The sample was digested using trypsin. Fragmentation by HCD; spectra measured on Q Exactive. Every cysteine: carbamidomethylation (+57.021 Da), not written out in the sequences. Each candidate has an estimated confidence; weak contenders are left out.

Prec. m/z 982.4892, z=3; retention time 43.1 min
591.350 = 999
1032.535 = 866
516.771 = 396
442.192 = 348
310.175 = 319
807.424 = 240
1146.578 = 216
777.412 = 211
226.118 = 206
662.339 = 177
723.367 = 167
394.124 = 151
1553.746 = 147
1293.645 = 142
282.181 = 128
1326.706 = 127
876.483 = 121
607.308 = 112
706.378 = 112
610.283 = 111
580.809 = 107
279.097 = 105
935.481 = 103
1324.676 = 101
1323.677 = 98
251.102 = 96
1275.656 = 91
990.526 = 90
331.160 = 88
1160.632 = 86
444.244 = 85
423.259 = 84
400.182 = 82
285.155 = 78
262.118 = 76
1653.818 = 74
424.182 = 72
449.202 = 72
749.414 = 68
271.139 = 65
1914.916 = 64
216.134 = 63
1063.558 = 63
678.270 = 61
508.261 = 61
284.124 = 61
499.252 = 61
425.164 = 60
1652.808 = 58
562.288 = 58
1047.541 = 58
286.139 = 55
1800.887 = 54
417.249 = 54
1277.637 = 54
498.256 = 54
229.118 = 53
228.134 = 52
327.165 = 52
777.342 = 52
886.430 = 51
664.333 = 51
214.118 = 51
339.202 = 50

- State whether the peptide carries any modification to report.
  No, there is none to report.

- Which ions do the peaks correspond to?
  310.18 y2 +YK, 423.26 y3 +I, 591.35 y5 +PA, 706.38 y6 +D, 807.42 y7 +T, 935.48 y8 +Q, 1032.54 y9 +P, 516.77 y9^2+, 1146.58 y10 +N, 1293.65 y11 +F, 216.13 b2 +SK, 331.16 b3 +D, 444.24 b4 +L, 607.31 b5 +Y, 664.33 b6 +G, 777.41 b7 +I, 876.48 b8 +V, 990.53 b9 +N, 1047.54 b10 +G, 1160.63 b11 +I, 1275.66 b12 +D, 1553.75 b14 +YD, 1652.81 b15 +V, 508.26 y9-NH3^2+, 749.41 a7, 214.12 internal VN, 226.12 internal PQ, 229.12 internal DL, 251.10 internal DY-CO, 262.12 internal FN, 271.14 internal VNG, 279.10 internal DY, 282.18 internal PAI, 284.12 internal DPA, 285.16 internal NGI, 286.14 internal GID, 327.17 internal PQT, 394.12 internal DYD, 400.18 internal NGID, 442.19 internal PQTD, 449.20 internal DLYG, 610.28 internal PQTDPA, 1653.82 b15 iso1

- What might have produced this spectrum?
  SKDLYGIVNGIDYDVFNPQTDPAIYK
Chance of being right: 0.99

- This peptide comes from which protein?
  Glycogen synthase (glgA, A3DEY7, Acetivibrio thermocellus), residues 248 to 273.

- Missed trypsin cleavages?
  The number of missed sites is 1: after K2.